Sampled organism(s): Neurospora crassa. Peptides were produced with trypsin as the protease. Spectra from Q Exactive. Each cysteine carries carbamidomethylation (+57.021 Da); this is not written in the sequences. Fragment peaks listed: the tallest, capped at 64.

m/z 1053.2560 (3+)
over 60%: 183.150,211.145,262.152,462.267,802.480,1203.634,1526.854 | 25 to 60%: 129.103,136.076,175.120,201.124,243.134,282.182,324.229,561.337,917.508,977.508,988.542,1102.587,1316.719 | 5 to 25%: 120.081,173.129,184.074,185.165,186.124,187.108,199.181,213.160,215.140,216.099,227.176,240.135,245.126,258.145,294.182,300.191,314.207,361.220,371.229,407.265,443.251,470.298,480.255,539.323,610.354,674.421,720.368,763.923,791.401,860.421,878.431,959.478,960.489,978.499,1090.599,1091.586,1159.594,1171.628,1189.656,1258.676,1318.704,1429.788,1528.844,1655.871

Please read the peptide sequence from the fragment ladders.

A precursor at m/z 1053.2560 with charge 3+ means a neutral mass of 3156.746 Da.

The y series is read from the C-terminus and starts from water plus a proton (19.018):
y1 175.120: +156.102 = R
y2 262.152: +87.032 = S
y3 361.220: +99.068 = V
y4 462.267: +101.047 = T
y5 561.337: +99.070 = V
y6 674.421: +113.084 = L/I
y7 802.480: +128.059 = Q
y8 917.508: +115.028 = D
y9 988.542: +71.034 = A
y10 1102.587: +114.045 = N
y11 1203.634: +101.047 = T
y12 1316.719: +113.085 = L/I
y13 1429.788: +113.069 = L/I
y14 1526.854: +97.066 = P
Delta mass, final y ion to intact peptide (MH+): 1630.90 = a stretch that the mass alone does not identify

b-ion series, N-terminus onward, starting at 1.007 (a proton):
b2 186.124: +185.117 = a gap, perhaps G + K
b(n) 720.368: +534.244 = a stretch that the mass alone does not identify
b(n) 791.401: +71.033 = A
b(n) 878.431: +87.030 = S
b(n) 977.508: +99.077 = V
b(n) 1090.599: +113.091 = L/I
b(n) 1189.656: +99.057 = V

Joining the ladders at b 1189.656 and y 1526.854: 442.25 = a stretch that the mass alone does not identify

That gives [185.117][534.244]ASVLV[442.25]PLLTNADQLVTVSR; these steps do not settle the rest. Leu and Ile weigh the same, so both are written L.

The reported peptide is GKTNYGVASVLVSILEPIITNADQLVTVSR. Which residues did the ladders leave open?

GK weighs 185.116, for the gap of 185.117.
TNYGV weighs 534.244, for the gap of 534.244.
SILE weighs 442.243, for the gap of 442.25.
Total: 3156.739 Da calculated, 3156.746 Da from the precursor.

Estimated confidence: very strong, 99%
Fragment assignments: 1203.63: y11 | 211.15: int. PI | 1526.85: y14 | 462.27: y4 | 183.15: int. PI-CO | 262.15: y2 | 802.48: y7 | 1102.59: y10 | 917.51: y8 | 1316.72: y12 | 988.54: y9 | 561.34: y5 | 282.18: int. SVL-H2O | 136.08: immonium Y | 201.12: int. SI | 977.51: b10 | 175.12: y1 | 324.23: int. PII | 243.13: int. LE | 674.42: y6 | 1090.60: b11 | 720.37: b7 | 361.22: y3 | 300.19: int. SVL | 186.12: b2 | 173.13: int. SI-CO | 1189.66: b12 | 1258.68: b13-H2O | 185.17: int. VL-CO | 240.14: int. VAS-H2O | 227.18: int. IL | 371.23: int. ASVL | 215.14: int. IT | 314.21: int. SIL | 216.10: int. TN | 610.35: int. PIITNA | 791.40: b8 | 199.18: int. IL-CO | 878.43: b9 | 860.42: b9-H2O | 213.16: int. VL | 187.11: int. SV | 443.25: int. SILE | 1429.79: y13 | 258.15: int. VAS | 960.49: b10-NH3 | 763.92: y14^2 | 480.26: b10-H2O^2 | 539.32: int. PIITN | 245.13: y2-NH3